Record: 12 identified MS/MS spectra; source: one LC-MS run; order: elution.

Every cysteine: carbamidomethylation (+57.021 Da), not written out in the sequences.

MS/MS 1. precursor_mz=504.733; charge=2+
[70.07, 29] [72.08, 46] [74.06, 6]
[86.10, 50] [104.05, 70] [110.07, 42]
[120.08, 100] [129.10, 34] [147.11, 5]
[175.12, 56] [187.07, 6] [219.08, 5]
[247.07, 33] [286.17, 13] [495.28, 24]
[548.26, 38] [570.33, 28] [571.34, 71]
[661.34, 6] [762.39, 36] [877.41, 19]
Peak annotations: imm(T) = 74.06, imm(L/I) = 86.10, imm(M) = 104.05, y1 = 175.12, a2 = 219.08, b2 = 247.07, y4 = 548.26, y5 = 661.34, y6 = 762.39, y7 = 877.41
Leading candidate: MDTLQNMR
P(correct): 99%

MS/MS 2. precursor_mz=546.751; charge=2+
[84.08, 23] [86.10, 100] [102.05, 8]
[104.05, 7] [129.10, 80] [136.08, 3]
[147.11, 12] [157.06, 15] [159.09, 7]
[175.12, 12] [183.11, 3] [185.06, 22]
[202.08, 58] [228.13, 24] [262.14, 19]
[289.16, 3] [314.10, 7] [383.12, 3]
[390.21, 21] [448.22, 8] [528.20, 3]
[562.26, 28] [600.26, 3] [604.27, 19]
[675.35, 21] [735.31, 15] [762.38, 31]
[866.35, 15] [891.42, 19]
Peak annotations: imm(K-NH3) = 84.08, imm(L/I) = 86.10, imm(E) = 102.05, y1-H2O = 129.10, y1 = 147.11, imm(W) = 159.09, b2-NH3 = 185.06, b2 = 202.08, IN internal = 228.13, y2 = 262.14, b3-NH3 = 314.10, y3 = 448.22, y4 = 562.26, y5 = 675.35, y6 = 762.38, y7 = 891.42
Leading candidate: SNESINWDK
P(correct): 99%

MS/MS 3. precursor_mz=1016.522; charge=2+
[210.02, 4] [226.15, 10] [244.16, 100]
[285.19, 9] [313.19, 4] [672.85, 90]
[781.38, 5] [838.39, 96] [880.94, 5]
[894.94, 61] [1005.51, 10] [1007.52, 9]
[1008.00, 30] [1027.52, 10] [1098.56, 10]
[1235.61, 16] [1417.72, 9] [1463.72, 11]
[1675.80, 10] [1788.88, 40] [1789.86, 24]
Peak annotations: y2-H2O = 226.15, y2 = 244.16, a4 = 285.19, b4 = 313.19, b16 2+ = 781.38, b17 2+ = 838.39, b18 2+ = 894.94, b10 = 1005.51, precursor-H2O 2+ = 1007.52, precursor-NH3 2+ = 1008.00, y10 = 1027.52, y11 = 1098.56, y12 = 1235.61, b17 = 1675.80, b18 = 1788.88
Leading candidate: AAGLLNEQHAGHSFGANIPK
P(correct): 90%

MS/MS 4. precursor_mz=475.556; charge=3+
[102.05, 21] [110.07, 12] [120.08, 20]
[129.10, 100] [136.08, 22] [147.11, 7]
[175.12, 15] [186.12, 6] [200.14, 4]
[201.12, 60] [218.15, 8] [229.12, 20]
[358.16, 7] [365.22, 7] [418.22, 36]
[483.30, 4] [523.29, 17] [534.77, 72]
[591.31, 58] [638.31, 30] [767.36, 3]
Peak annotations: imm(E) = 102.05, imm(F) = 120.08, y1-H2O = 129.10, y1 = 147.11, y2-H2O = 200.14, a2 = 201.12, y2 = 218.15, b2 = 229.12, b3 = 358.16, y3 = 365.22, y5 = 523.29, y6 = 638.31, y7 = 767.36
Leading candidate: DLETQAEDGTFAK
P(correct): 99%

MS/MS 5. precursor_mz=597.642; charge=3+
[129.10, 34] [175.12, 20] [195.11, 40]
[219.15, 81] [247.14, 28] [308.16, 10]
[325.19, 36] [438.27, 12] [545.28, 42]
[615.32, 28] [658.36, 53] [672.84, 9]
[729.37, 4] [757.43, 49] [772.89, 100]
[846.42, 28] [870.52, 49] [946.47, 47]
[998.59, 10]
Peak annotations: y1 = 175.12, a2 = 219.15, b2 = 247.14, y10 2+ = 615.32, y11 2+ = 672.84, y12 2+ = 729.37, y13 2+ = 772.89, y14 2+ = 846.42
Leading candidate: VFSLDTGRLHPETYR
P(correct): 90%

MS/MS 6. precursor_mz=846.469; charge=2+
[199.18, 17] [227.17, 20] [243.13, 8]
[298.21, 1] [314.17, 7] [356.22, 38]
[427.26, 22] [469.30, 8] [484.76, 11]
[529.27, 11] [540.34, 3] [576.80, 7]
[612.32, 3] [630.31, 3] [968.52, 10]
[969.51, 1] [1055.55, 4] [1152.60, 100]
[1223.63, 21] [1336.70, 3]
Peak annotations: a2 = 199.18, b2 = 227.17, IE internal = 243.13, EIA internal = 314.17, b3 = 356.22, IEIA internal = 427.26, b4 = 469.30, y8 2+ = 484.76, y4 = 529.27, b5 = 540.34, y10 2+ = 576.80, y11 2+ = 612.32, y5 = 630.31, y8 = 968.52, y9 = 1055.55, y10 = 1152.60, y11 = 1223.63, y12 = 1336.70
Leading candidate: LIEIAPSPQLTPEQR
P(correct): 99%

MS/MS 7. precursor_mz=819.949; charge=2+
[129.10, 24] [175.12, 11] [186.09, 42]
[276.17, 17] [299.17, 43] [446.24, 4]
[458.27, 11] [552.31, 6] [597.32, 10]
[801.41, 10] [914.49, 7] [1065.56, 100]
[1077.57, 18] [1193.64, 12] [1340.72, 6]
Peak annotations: y1 = 175.12, b2 = 186.09, FK internal = 276.17, b3 = 299.17, b4 = 446.24, y4 = 552.31, y10 2+ = 597.32, y9 = 1065.56, y10 = 1193.64, y11 = 1340.72
Leading candidate: GQLFKPITSDYTLR
P(correct): 90%

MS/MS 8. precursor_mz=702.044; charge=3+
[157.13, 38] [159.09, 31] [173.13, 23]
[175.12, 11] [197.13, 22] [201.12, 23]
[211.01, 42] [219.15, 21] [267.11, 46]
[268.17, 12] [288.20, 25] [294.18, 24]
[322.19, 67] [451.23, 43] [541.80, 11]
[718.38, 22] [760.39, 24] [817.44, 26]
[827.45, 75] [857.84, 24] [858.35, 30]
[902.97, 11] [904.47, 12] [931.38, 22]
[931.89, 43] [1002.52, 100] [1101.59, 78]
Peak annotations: a2 = 157.13, imm(W) = 159.09, y1 = 175.12, HE internal = 267.11, PAV internal = 268.17, y2 = 288.20, b3 = 322.19, b4 = 451.23, b7 = 718.38, y15 2+ = 827.45, b8 = 904.47, y9 = 1002.52, y10 = 1101.59
Leading candidate: ALHEPAVWVVGEGDKVELR
P(correct): 90%

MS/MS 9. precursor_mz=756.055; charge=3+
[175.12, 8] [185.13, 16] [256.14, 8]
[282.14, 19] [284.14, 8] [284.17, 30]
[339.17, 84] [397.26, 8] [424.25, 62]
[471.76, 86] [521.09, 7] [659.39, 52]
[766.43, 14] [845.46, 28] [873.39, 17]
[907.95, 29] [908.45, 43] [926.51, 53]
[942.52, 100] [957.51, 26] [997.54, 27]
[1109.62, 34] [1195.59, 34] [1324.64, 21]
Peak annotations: PW-CO internal = 256.14, b3 = 282.14, PW internal = 284.14, y2 = 284.17, b4 = 339.17, y3 = 397.26, y7 2+ = 471.76, y5 = 659.39, y6 = 845.46, y16 2+ = 907.95, y16 2+ M+1 = 908.45, y7 = 942.52, b13 = 1195.59, b14 = 1324.64
Leading candidate: (pyro)-QGLGIGGLKDASDEPWYVLHK
P(correct): 90%

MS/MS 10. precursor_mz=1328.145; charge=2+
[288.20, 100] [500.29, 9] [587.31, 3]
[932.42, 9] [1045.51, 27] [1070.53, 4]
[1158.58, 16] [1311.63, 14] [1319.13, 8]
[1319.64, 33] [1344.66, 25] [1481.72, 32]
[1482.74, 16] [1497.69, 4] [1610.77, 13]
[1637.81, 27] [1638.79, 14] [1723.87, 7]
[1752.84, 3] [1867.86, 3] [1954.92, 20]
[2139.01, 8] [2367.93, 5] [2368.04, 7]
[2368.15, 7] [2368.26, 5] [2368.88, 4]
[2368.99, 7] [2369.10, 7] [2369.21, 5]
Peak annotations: y2 = 288.20, y4 = 500.29, y5 = 587.31, y8 = 932.42, y9 = 1045.51, y10 = 1158.58, b13 = 1311.63, precursor-H2O 2+ = 1319.13, precursor-NH3 2+ = 1319.64, y11 = 1344.66, y12 = 1481.72, b14 = 1497.69, b15 = 1610.77, y14 = 1637.81, b16 = 1723.87, y15 = 1752.84, y16 = 1867.86, y17 = 1954.92, y19 = 2139.01, b22 = 2368.04
Leading candidate: TQSSIALSDDGVHWILCNASPDIR
P(correct): 99%

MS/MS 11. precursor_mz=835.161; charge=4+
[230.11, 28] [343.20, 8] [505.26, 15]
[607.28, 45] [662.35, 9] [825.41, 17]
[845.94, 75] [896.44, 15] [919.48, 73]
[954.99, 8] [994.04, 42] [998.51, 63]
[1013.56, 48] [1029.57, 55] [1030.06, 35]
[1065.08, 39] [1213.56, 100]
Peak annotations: y5 = 505.26, b11 2+ = 607.28, b6 = 662.35, b7 = 825.41, y16 2+ = 845.94, b8 = 896.44, y17 2+ = 919.48, y18 2+ = 954.99, y19 2+ = 998.51, b11 = 1213.56
Leading candidate: KAYDLAYATDTESAFGGIIAFNRELDGETAK
P(correct): 90%

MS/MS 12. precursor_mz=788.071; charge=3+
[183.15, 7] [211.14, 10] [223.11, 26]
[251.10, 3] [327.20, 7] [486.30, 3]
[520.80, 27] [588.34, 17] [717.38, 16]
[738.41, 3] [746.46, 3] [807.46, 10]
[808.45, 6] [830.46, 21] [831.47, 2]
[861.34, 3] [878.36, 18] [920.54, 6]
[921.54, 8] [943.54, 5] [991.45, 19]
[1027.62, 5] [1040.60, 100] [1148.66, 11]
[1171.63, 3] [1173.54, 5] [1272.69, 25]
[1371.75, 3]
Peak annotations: PL-CO internal = 183.15, PL internal = 211.14, a2 = 223.11, b2 = 251.10, NIV internal = 327.20, y10 2+ = 520.80, y6 = 588.34, y7 = 717.38, y8 = 830.46, b8-NH3 = 861.34, b8 = 878.36, y9 = 943.54, b9 = 991.45, y10 = 1040.60, y11 = 1171.63, b11-H2O = 1173.54, y12 = 1272.69, y13 = 1371.75
Leading candidate: SYGQEAQNIVTMPLLEGLDGVK
P(correct): 90%

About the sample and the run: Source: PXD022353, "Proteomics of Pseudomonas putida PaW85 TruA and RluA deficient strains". Sample organism: Pseudomonas putida KT2440. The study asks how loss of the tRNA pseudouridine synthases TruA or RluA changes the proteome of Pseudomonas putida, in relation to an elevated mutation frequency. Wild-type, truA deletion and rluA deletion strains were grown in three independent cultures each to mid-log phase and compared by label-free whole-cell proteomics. Conditions of this sample: strain: PaW85 (KT2440 isogenic); material: whole cells; genotype: wild type; medium: M9 glucose + casamino acids; time: mid-log phase. Enzyme: trypsin. Tandem mass spectra were obtained on LTQ Orbitrap XL.